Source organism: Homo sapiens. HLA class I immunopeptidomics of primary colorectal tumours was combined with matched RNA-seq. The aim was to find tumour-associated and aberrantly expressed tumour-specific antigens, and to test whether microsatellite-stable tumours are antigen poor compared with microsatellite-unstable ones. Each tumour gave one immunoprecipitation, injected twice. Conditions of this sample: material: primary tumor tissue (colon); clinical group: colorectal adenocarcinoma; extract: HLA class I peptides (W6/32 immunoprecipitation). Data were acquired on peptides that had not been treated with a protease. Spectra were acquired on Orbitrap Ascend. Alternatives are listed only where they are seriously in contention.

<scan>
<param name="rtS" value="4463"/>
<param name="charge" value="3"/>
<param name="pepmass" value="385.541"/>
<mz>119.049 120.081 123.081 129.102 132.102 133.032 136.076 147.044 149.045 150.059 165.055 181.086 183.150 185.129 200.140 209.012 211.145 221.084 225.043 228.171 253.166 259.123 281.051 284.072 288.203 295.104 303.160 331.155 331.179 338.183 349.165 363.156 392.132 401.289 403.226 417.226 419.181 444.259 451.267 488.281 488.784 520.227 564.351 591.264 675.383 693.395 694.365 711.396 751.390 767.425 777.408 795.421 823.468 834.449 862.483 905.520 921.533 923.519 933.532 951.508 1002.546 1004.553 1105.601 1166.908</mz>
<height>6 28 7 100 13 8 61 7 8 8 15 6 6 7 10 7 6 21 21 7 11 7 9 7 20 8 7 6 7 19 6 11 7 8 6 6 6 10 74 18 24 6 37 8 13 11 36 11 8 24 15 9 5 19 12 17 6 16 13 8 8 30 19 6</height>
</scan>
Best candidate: AKMMEILRY
Estimated confidence: high
Elemental formula: C51H87N13O13S2 | Theoretical neutral mass: 1153.5988 Da | Backbone bonds with an ion: 6 of 8 | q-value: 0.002 | Taxon: Homo sapiens | Precursor neutral mass: 1153.601 Da | Order not shown by the fragments: A1-K2, R8-Y9
Peak annotations:
136.076	imm Y
200.140	b2
331.179	b3
338.183	y2
392.132	internal-MME
451.267	y3
520.227	internal-KMME
564.351	y4
591.264	b5
675.383	y5-H2O
693.395	y5